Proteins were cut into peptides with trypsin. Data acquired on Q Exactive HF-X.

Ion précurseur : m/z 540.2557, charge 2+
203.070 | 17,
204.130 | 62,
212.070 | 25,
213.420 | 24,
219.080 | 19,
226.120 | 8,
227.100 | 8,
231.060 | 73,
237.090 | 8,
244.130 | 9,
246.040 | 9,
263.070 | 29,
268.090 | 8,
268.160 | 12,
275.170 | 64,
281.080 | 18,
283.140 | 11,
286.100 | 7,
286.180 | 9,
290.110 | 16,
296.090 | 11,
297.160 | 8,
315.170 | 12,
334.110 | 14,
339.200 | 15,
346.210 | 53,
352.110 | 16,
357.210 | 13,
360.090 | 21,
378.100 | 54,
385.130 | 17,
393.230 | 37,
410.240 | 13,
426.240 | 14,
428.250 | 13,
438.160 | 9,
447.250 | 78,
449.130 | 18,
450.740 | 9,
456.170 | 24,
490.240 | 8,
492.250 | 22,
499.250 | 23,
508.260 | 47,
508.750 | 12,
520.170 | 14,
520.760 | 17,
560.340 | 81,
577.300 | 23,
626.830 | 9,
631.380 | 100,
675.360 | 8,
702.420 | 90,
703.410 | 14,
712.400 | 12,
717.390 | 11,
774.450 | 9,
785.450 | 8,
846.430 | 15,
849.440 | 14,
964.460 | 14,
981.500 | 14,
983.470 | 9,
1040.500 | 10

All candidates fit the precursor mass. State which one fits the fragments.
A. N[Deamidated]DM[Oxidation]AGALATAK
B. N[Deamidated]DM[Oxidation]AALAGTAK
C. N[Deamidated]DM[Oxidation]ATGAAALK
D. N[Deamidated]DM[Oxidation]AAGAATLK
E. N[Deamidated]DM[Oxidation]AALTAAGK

Option: E; peptide: N[Deamidated]DM[Oxidation]AALTAAGK.

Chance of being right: 98%
Peak labels:
y7: 631.38
y8: 702.42
y6: 560.34
y5: 447.25
b2: 231.06
y3: 275.17
b3: 378.10
y4: 346.21
int DM[Oxidation]: 263.07
b5-64: 456.17
b3-18: 360.09
int M[Oxidation]A: 219.08
b4: 449.13
a2: 203.07
y10: 964.46
y9: 849.44
b5: 520.17
int AALT: 357.21
int TAA: 244.13
int TAA-18: 226.12
y9-64: 785.45